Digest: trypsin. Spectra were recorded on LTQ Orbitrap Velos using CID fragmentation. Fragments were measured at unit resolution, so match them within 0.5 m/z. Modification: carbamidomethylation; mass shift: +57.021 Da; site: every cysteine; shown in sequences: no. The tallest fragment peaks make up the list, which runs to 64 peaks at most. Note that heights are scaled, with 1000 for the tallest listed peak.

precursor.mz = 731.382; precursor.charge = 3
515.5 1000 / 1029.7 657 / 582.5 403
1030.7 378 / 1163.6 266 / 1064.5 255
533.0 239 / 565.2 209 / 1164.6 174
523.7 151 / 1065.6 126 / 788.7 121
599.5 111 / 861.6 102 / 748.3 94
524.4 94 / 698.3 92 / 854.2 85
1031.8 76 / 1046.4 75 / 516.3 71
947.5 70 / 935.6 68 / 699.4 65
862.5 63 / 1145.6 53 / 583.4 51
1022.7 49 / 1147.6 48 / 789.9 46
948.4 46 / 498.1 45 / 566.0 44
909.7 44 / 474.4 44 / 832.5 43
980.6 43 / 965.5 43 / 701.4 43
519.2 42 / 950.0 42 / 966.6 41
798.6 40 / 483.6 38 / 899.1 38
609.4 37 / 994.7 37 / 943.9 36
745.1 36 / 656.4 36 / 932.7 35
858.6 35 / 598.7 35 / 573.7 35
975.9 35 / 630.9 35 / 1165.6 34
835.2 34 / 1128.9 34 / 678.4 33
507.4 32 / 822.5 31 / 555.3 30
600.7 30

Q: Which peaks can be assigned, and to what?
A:
| m/z | ion |
|---|---|
| 599.5 | y5 |
| 861.6 | y7 |
| 932.7 | y8 |
| 1029.7 | y9 |
| 515.5 | y9²⁺ |
| 565.2 | y10²⁺ |
| 858.6 | y15²⁺ |
| 965.5 | b8 |
| 1064.5 | b9 |
| 533.0 | b9²⁺ |
| 1163.6 | b10 |
| 582.5 | b10²⁺ |
| 748.3 | b13²⁺ |
| 947.5 | b8-H2O |
| 1145.6 | b10-H2O |
| 788.7 | b14-H2O²⁺ |
| 600.7 | y5 isotope |
| 862.5 | y7 isotope |
| 1030.7 | y9 isotope |
| 1065.6 | b9 isotope |
| 1164.6 | b10 isotope |

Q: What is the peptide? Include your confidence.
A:
1. FAEECLNTVVPAYVPIIEK | 99%

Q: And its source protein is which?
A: coproporphyrinogen oxidase (A0A1L3A3U9), residues 361 to 379 (not unique: other genes encoding it, 1).

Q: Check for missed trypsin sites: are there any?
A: No missed cleavages.

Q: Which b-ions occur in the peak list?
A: b8, b9, b10 and b13.